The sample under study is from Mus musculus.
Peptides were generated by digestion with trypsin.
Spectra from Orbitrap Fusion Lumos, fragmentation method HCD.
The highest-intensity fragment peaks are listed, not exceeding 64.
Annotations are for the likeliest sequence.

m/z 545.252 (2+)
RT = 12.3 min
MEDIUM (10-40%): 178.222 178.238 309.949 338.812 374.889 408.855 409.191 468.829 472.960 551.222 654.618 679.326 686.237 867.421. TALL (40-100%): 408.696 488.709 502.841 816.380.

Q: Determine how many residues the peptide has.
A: 8 amino acid residues.

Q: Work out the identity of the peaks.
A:
ion	m/z
y4	551.222
y5 +K	679.326
y6 +H	816.380
y6 2+	408.696
y7 2+ +C(+57.02)	488.709

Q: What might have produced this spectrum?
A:
#1 LC(+57.02)HKDTC(+57.02)R [very high, 99%]

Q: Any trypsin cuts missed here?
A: 1, after K4.

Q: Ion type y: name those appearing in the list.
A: y4, y5, y6 and y7.

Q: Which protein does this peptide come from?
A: Complement C3 (C3, Q2UVX4, Bos taurus), residues 1503 to 1510.

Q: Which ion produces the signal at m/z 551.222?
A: m/z 551.222 is assigned as y4, that is, the last 4 residues (DTCR), charge 1+.